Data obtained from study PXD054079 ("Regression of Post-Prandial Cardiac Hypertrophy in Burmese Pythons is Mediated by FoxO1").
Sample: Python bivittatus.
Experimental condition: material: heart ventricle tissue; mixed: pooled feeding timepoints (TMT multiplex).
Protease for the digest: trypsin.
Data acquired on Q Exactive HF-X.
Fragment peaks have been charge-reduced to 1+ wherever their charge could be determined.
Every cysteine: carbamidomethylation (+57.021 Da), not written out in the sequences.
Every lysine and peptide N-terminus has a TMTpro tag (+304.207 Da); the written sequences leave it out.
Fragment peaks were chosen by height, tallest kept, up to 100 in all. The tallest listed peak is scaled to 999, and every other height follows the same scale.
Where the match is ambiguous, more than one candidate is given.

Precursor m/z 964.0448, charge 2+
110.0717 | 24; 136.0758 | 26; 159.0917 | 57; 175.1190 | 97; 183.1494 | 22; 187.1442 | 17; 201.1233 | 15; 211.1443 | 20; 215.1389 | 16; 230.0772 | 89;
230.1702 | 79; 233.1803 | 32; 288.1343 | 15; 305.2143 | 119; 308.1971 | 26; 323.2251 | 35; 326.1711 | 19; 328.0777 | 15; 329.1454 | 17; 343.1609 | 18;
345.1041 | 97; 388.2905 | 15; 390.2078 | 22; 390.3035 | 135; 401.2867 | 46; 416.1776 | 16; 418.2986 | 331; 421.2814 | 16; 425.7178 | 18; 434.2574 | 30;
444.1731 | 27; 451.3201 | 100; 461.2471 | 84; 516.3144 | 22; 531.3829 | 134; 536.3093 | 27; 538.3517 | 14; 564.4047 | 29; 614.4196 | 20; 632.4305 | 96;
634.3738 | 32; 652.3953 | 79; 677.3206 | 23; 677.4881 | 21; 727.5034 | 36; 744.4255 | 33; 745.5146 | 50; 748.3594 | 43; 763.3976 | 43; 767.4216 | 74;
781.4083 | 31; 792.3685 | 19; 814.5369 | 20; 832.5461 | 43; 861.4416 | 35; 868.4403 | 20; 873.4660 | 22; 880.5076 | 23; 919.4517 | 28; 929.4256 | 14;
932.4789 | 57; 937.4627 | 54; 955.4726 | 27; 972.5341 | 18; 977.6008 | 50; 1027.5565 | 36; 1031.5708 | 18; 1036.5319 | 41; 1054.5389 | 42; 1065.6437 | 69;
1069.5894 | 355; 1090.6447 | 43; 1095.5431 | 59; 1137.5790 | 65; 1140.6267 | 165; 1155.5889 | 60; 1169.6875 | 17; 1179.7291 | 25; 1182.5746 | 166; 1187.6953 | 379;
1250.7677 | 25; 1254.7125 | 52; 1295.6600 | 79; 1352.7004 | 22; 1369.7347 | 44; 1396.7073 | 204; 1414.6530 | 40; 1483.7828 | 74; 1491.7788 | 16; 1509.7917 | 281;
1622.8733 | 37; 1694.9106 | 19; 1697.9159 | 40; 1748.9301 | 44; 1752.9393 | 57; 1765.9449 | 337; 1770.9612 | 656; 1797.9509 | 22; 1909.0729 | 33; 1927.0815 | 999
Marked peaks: 175.12 y1 +R; 390.21 y3 +SQ; 461.25 y4 +A; 677.32 y6 +SE; 748.36 y7 +A; 861.44 y8 +L; 932.48 y9 +A; 1095.54 y10 +Y; 1182.57 y11 +S; 1295.66 y12 +I; 1396.71 y13 +T; 1509.79 y14 +I; 418.30 b1 +I; 531.38 b2 +I; 632.43 b3 +T; 745.51 b4 +I; 832.55 b5 +S; 1179.73 b8 +YAL; 1250.77 b9 +A; 1491.78 y14-H2O; 614.42 b3-H2O; 727.50 b4-H2O; 814.54 b5-H2O; 977.60 b6-H2O; 390.30 a1; 1927.08 prec; 416.18 internal EASQ; 136.08 imm. Y; 305.21 intact tag
First choice: IITISYALASEASQR
ID confidence: 0.99
Molecular formula: C79[13C]7H144N20[15N]2O27; Explained intensity: 44%; Bonds covered: 12 of 14; Organism: Python bivittatus; Observed mass: 1926.075 Da; Order taken from the database: S10-E11, S13-Q14